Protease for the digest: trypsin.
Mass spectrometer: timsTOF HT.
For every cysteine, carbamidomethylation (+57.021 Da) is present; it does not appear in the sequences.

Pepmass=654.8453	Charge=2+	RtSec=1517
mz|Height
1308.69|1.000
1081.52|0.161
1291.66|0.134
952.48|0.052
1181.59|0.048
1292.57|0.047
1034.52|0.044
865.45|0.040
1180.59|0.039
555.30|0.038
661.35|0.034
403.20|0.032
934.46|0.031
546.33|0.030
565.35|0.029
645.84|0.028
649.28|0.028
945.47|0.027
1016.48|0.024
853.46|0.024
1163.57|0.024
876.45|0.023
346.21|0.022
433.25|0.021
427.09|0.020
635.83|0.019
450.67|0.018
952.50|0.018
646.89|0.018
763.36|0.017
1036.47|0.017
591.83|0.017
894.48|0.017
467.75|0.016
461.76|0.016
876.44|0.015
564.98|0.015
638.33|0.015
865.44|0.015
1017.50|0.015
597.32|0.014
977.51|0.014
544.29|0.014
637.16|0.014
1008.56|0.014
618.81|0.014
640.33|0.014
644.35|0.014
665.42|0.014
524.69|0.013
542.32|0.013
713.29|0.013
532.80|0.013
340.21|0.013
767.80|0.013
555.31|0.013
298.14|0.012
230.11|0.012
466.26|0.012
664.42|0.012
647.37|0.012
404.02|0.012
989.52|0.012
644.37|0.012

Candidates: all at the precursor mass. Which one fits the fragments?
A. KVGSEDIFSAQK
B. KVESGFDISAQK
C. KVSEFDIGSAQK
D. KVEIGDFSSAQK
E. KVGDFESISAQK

Answer: B
How many b and y ions does each candidate match? 6 for A, 11 for B, 7 for C, 7 for D and 8 for E.

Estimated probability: 0.99
Annotation:
346.21,y3
433.25,y4
546.33,y5
645.84,precursor-H2O^2
661.35,y6
763.36,b7
865.44,y8
876.45,b8
934.46,y9-H2O
945.47,b9-H2O
952.48,y9
1017.50,b10-NH3
1034.52,b10
1081.52,y10
1163.57,y11-NH3
1180.59,y11
1181.59,y11+i
1308.69,precursor